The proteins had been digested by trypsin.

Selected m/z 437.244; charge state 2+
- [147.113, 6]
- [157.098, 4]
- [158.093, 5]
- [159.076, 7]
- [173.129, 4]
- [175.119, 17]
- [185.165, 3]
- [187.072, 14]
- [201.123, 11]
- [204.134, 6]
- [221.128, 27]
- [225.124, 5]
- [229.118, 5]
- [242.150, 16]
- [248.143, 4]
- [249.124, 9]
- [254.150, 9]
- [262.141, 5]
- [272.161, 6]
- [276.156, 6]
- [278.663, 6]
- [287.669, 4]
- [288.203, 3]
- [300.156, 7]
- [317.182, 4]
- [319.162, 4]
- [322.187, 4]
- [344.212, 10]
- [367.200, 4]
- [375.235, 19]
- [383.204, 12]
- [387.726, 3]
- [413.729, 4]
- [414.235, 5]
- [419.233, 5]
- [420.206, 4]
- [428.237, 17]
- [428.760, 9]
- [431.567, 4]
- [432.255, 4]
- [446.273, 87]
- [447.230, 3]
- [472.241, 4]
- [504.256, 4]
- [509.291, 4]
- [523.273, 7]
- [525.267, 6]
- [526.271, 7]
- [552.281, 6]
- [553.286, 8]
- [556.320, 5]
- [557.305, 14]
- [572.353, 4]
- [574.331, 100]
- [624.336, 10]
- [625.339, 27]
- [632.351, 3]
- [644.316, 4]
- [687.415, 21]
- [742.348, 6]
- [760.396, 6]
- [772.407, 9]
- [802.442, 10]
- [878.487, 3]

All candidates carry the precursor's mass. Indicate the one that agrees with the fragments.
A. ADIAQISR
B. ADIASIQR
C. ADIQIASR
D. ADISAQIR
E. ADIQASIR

Which one? E, ADIQASIR. Compare the matched b and y ions: 9 for A, 8 for B, 9 for C, 9 for D and 11 for E.

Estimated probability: 0.99
Peak labels: {"158.093": "y1-NH3", "159.076": "a2", "173.129": "internal SI-CO", "175.119": "y1", "187.072": "b2", "201.123": "internal SI", "229.118": "internal DI", "242.150": "internal IQ", "272.161": "a3", "278.663": "y5-H2O^2", "287.669": "y5^2", "288.203": "y2", "300.156": "b3", "344.212": "y6^2", "375.235": "y3", "428.237": "precursor-H2O^2", "446.273": "y4", "556.320": "y5-H2O", "557.305": "y5-NH3", "574.331": "y5", "687.415": "y6", "802.442": "y7"}